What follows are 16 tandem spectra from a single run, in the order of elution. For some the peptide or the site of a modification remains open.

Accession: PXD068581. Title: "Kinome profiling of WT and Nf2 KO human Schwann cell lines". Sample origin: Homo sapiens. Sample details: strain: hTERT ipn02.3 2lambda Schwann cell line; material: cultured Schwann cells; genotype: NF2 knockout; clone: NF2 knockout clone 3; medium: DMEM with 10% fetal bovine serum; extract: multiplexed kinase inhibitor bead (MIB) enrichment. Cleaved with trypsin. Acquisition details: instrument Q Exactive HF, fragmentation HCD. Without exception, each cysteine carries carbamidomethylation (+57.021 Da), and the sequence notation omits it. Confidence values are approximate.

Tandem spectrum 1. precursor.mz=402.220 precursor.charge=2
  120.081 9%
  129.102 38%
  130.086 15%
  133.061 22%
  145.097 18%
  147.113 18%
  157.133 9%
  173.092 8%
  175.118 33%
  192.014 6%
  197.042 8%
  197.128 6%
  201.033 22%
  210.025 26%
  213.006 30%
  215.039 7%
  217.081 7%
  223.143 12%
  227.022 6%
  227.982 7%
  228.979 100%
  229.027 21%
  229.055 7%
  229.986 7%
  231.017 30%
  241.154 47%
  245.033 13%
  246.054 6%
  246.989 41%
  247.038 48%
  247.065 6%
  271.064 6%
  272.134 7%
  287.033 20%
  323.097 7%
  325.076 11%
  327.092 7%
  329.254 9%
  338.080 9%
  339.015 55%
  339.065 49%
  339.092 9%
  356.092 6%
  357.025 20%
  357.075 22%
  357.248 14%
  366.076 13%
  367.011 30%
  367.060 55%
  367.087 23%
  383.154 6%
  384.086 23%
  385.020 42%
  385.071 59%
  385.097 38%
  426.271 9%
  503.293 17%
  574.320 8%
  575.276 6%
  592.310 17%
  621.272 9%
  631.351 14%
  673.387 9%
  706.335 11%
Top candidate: TAQSGALR
Estimated probability: 30%
Other contenders: another sequence or form 70%
Peak identities: a2+ = 145.097; b2+ = 173.092; y1+ = 175.118; y5+ = 503.293; y6+ = 631.351

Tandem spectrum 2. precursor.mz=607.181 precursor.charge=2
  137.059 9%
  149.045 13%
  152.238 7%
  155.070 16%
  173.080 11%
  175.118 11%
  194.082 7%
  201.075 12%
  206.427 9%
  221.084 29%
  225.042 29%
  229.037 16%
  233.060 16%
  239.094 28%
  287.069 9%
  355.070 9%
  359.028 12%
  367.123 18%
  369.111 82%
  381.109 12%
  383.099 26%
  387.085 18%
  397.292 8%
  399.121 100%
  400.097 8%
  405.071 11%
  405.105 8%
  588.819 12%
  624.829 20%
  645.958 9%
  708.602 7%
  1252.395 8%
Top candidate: not identified

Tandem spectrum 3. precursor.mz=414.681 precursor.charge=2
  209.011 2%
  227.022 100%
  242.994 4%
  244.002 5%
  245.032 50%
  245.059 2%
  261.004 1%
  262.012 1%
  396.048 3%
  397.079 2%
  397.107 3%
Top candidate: unidentified

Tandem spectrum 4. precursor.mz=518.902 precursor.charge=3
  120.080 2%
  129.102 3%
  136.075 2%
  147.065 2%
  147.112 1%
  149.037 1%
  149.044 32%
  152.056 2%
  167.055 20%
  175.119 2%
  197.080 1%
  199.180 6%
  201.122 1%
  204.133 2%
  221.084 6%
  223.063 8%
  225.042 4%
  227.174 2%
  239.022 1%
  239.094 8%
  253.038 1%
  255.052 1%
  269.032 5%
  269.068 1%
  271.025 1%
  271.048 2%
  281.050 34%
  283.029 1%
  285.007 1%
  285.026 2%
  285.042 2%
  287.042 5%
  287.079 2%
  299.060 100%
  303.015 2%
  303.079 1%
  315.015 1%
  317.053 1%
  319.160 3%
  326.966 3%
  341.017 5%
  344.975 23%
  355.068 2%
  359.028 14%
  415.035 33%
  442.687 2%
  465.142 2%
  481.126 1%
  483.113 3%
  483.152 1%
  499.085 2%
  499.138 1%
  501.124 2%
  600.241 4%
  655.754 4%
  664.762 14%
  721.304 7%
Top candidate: no reliable match

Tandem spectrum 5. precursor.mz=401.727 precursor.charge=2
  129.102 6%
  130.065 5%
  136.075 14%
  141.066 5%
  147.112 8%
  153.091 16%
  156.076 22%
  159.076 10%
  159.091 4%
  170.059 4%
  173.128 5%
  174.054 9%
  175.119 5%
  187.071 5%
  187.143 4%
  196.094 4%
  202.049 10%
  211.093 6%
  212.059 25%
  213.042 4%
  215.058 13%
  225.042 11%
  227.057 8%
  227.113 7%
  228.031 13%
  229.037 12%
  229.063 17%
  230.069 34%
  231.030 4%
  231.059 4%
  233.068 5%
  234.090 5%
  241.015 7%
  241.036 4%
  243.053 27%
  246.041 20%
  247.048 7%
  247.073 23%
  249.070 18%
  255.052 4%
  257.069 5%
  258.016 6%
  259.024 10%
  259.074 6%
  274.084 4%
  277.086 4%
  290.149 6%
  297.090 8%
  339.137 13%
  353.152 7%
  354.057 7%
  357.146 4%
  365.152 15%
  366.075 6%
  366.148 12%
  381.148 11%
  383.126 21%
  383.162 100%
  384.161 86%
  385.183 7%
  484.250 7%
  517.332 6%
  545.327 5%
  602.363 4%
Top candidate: no confident match

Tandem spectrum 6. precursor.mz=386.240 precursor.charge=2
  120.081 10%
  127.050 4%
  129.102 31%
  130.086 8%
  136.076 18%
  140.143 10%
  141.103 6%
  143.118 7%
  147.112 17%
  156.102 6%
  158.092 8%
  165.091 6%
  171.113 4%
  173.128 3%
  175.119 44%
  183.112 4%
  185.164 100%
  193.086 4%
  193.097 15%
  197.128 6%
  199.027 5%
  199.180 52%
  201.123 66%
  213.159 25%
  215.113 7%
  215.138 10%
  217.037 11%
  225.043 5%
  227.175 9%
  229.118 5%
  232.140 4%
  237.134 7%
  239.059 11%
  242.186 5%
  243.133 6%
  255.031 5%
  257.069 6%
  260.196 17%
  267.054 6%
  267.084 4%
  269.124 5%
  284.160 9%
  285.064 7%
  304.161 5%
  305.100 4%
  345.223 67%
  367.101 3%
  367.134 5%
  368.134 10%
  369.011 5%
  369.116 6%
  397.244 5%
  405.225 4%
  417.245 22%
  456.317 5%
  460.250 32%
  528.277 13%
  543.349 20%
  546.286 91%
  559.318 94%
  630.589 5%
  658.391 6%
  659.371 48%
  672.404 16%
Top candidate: VIVDIGR
Estimated probability: 95%
Elemental formula: C34H62N10O10
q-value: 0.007
Peak identities: y1-NH3+ = 158.092; y1+ = 175.119; a2+ = 185.164; b2+ = 213.159; y2-NH3+ = 215.113; y2+ = 232.140; y3+ = 345.223; y4+ = 460.250; y5+ = 559.318; y6+ = 672.404

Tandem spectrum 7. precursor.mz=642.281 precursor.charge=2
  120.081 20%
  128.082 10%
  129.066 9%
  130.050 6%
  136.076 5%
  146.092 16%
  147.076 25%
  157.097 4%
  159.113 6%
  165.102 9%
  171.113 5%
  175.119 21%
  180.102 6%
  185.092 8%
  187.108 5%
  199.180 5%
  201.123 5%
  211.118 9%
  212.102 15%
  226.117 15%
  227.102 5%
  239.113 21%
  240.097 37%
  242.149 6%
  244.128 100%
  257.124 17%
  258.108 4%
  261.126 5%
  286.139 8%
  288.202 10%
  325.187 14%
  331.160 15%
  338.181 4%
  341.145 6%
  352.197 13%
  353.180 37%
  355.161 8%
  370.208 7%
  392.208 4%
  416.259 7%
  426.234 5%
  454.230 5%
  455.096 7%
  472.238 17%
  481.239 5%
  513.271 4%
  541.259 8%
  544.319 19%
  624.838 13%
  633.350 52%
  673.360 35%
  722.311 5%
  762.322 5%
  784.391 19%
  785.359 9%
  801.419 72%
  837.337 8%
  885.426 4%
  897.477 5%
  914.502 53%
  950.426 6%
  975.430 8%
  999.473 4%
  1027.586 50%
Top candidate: SVM[Oxidation]IDEDMTAR
Estimated probability: 65%
Other contenders: another sequence or form 35%
Peak identities: a2+ = 159.113; y1+ = 175.119; b2+ = 187.108; y6+ = 722.311; y7+ = 837.337; y8+ = 950.426
Another precursor seems to contribute: QQLLQEQQLR/2 at m/z 642.36, with b2+ = 257.124; y2+ = 288.202; b3+ = 370.208; y3+ = 416.259; y4+ = 544.319; y5+ = 673.360; y6+ = 801.419; y7+ = 914.502; y8+ = 1027.586

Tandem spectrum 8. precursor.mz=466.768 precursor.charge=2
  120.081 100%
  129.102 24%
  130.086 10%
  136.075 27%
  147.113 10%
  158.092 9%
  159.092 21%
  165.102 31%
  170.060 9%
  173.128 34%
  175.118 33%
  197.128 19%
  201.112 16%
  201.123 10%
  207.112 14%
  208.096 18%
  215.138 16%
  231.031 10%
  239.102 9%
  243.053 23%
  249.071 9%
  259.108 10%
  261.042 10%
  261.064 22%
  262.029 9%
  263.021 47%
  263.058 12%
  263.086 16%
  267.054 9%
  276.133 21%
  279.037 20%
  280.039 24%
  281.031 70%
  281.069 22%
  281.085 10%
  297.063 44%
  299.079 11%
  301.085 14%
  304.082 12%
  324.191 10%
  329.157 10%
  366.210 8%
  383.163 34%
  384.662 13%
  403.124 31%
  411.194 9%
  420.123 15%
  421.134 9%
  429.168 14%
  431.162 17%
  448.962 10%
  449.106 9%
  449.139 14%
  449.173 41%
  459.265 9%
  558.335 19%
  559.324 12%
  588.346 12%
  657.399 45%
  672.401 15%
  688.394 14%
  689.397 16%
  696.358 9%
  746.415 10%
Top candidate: FQVVINGR
Estimated probability: 75%
Other contenders: another sequence or form 25%
Peak identities: F immonium = 120.081; y1-NH3+ = 158.092; y1+ = 175.118; b2-NH3+ = 259.108; b2+ = 276.133; y3-NH3+ = 329.157; y4+ = 459.265; y5+ = 558.335; y6+ = 657.399

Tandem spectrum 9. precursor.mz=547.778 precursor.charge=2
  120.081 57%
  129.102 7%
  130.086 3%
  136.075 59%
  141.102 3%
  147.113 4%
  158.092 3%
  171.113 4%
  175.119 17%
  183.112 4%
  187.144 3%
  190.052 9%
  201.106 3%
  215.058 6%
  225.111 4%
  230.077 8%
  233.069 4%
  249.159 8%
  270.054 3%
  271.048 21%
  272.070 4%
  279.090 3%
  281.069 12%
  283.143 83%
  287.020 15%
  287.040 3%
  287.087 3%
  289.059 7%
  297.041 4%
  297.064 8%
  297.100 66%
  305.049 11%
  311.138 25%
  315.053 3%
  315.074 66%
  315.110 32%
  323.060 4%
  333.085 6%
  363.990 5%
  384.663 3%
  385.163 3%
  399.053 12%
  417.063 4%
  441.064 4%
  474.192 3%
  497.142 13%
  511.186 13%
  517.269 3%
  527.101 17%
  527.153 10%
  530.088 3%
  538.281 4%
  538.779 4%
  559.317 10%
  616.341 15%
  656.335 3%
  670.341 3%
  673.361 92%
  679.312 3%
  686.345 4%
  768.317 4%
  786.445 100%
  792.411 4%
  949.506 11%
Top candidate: not identified

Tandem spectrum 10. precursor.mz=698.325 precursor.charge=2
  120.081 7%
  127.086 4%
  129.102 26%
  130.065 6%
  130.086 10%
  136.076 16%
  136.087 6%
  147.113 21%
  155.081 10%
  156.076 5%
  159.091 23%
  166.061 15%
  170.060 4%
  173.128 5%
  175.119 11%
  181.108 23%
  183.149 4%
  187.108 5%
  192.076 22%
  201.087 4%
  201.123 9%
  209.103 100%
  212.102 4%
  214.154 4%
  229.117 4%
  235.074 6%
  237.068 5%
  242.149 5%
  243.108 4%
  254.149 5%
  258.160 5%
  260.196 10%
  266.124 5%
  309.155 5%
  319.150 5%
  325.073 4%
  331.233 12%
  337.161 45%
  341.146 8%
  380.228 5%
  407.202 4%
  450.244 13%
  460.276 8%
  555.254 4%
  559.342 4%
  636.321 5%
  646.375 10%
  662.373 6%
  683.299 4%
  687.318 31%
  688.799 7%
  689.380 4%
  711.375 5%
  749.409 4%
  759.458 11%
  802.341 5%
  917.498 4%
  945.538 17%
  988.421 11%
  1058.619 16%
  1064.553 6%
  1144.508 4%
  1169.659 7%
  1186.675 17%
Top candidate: unassigned
Seems to contain ions of: AHQLWLSVEALK/2 at m/z 697.89, with y1+ = 147.113; b2+ = 209.103; y2+ = 260.196; y3+ = 331.233; b3+ = 337.161; b4+ = 450.244; y4+ = 460.276; y5+ = 559.342; b5+ = 636.321; y6+ = 646.375; b6+ = 749.409; y7+ = 759.458; y8+ = 945.538; y9+ = 1058.619; b9+ = 1064.553

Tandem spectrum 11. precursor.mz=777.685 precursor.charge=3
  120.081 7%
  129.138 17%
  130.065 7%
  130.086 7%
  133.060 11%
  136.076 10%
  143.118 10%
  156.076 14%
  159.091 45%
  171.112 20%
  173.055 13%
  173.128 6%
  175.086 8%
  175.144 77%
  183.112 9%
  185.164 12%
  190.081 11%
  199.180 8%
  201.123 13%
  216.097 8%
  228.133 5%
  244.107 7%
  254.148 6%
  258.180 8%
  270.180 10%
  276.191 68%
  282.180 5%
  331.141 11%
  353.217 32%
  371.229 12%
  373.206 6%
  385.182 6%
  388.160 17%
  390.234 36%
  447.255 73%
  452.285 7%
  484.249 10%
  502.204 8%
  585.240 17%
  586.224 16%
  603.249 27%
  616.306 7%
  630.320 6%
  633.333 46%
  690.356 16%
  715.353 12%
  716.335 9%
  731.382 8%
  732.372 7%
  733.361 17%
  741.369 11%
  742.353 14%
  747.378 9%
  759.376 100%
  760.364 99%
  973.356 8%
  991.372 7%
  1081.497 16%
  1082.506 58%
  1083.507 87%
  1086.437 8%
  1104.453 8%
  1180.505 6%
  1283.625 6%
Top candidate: none found

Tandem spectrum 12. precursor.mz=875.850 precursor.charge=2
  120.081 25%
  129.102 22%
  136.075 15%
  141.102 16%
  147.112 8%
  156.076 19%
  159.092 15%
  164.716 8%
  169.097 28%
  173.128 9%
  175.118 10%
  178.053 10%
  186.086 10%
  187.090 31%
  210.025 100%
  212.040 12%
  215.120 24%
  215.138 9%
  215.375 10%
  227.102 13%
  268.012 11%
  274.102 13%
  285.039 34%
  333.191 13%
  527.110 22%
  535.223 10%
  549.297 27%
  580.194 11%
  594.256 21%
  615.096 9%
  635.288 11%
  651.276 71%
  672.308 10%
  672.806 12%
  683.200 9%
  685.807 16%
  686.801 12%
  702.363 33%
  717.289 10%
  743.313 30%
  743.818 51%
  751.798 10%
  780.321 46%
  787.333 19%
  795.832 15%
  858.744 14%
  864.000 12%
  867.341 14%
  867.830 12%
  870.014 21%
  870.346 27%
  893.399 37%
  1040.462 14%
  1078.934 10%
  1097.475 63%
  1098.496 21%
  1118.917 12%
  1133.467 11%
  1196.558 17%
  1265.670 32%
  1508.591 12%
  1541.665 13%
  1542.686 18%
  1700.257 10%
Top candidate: none found

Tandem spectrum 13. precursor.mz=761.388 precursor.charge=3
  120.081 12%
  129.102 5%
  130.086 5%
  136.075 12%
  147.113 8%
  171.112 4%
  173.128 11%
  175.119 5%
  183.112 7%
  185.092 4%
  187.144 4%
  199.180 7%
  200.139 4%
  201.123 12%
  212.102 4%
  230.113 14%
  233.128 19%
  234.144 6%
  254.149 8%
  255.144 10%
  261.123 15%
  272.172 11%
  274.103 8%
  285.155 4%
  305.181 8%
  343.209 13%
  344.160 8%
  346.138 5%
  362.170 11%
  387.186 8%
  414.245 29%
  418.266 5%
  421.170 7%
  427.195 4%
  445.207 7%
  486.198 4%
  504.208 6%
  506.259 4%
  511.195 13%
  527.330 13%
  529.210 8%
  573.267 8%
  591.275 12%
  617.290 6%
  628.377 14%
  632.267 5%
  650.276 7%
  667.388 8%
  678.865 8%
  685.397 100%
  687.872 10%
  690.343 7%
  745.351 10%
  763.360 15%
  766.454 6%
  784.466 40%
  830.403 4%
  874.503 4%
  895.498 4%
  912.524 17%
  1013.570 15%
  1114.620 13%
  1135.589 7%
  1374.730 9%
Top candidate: no peptide assigned

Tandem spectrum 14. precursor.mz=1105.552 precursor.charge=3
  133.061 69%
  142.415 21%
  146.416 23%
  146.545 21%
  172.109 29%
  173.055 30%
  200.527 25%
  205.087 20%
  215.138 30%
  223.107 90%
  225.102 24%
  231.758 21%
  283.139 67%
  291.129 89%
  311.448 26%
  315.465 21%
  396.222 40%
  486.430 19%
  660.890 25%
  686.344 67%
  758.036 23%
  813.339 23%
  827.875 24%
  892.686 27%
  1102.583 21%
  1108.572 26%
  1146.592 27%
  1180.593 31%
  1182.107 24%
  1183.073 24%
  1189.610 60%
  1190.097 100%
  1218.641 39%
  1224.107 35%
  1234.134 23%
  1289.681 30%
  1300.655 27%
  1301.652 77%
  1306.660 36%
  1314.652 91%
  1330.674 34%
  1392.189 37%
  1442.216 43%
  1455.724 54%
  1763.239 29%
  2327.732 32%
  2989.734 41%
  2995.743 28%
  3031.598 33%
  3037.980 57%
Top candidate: unidentified

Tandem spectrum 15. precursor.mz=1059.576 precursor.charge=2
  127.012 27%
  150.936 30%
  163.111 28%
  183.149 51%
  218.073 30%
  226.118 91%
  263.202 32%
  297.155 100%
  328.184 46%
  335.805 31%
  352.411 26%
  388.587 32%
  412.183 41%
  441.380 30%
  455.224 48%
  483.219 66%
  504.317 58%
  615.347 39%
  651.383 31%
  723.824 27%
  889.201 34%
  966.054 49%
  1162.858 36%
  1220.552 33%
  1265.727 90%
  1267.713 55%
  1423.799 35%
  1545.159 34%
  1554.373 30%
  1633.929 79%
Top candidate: not identified

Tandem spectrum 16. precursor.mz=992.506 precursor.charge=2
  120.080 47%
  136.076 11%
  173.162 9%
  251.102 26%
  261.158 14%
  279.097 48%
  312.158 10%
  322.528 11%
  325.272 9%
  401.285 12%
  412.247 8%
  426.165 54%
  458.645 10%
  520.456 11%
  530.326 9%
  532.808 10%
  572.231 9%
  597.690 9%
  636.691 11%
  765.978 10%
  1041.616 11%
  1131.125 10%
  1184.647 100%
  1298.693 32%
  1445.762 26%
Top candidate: DYFLFNPVTDIEEIIR
Estimated probability: 90%
Elemental formula: C93H138N20O28
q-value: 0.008
Peak identities: F immonium = 120.080; Y immonium = 136.076; a2+ = 251.102; int FL = 261.158; b2+ = 279.097; y3+ = 401.285; b3+ = 426.165; y4+ = 530.326; y10+ = 1184.647; y11+ = 1298.693; y12+ = 1445.762